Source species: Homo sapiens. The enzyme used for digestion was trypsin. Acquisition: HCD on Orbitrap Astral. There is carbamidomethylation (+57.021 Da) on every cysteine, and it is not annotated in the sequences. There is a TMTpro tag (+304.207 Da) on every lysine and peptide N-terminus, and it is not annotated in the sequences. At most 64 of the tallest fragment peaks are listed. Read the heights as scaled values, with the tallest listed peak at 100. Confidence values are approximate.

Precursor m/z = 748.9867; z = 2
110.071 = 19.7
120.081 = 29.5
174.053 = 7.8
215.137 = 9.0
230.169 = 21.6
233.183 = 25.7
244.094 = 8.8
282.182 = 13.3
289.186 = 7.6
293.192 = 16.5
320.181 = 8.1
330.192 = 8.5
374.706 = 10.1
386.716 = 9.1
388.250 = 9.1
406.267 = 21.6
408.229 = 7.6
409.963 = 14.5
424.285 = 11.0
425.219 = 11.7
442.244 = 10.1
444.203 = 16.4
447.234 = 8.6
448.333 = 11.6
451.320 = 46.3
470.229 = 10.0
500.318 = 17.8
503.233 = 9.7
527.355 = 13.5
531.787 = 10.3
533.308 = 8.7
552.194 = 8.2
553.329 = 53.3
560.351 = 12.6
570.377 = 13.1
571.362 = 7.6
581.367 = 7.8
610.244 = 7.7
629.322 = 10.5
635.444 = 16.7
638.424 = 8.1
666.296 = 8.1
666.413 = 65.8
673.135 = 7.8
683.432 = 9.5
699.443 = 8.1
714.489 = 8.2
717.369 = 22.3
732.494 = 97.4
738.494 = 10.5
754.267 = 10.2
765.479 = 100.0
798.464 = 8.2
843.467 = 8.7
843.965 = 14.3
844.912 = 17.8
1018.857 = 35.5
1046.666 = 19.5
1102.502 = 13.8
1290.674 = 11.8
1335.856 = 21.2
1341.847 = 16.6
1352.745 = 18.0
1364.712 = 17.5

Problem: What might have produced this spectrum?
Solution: TFIVPAIK
Conf.: near certain, 98%
Alternative assignments: none in contention

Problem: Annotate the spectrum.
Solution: immonium F = 120.081, PAI internal = 282.182, b1 = 406.267, y1 = 451.320, b2 = 553.329, y3 = 635.444, a3 = 638.424, b3 = 666.413, y4 = 732.494, b4 = 765.479, b7 = 1046.666

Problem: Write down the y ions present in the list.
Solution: y1, y3 and y4.

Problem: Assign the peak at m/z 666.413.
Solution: The ion at m/z 666.413 is b3, corresponding to the first 3 residues (TFI), charge 1+.